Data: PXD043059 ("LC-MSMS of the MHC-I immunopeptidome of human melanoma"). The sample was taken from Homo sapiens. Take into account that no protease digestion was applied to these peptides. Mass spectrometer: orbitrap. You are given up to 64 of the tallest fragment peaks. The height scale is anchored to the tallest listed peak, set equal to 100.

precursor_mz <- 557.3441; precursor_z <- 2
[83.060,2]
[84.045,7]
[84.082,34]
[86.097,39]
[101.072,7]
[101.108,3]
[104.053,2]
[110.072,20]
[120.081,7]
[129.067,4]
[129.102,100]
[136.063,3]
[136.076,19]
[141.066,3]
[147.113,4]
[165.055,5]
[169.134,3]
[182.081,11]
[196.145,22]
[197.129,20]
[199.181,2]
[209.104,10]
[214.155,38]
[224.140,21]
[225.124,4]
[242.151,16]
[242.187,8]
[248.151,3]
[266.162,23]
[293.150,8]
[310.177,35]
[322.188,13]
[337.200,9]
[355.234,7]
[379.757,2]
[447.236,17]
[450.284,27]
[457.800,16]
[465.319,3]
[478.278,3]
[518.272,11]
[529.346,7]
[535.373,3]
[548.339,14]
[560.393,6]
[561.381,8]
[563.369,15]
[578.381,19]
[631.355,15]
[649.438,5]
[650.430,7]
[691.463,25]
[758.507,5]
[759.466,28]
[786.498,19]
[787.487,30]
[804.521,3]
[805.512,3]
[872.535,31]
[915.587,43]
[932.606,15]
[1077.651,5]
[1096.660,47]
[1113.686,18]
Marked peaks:
84.05  imm(Q-NH3)
84.08  imm(K-NH3)
86.10  imm(L/I)
101.07  a1
101.11  imm(K)
110.07  imm(H)
136.08  imm(Y)
182.08  y1
209.10  int AH
214.16  a2
224.14  b2-H2O
225.12  b2-NH3
242.15  b2
242.19  int LK
266.16  int HK
293.15  y2-NH3
310.18  y2
322.19  int LAH
337.20  int AHK
355.23  b3
447.24  y3
450.28  int KLAH
457.80  b8-H2O^2+
465.32  b4-H2O
518.27  y4
548.34  precursor-H2O^2+
631.36  y5
649.44  b6-H2O
650.43  b6-NH3
786.50  b7-H2O
787.49  b7-NH3
872.54  y7
915.59  b8-NH3
932.61  b8
1113.69  precursor
Putative IDs:
1. QLLKLAHKY [very high]
Modifications: none | Molecular formula: C53H88N14O12 | Calculated mass: 1112.6706 Da | Error: +2.7 ppm | Matched intensity: 63% | Bond coverage: 7 of 8 | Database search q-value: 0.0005 | Protein match: Large ribosomal subunit protein eL8 (RPL7A, P62424) | Position in protein: 94-102 | Protein's organism: Homo sapiens | Neutral mass: 1112.674 Da | Residues the ladder does not order: Q1-L2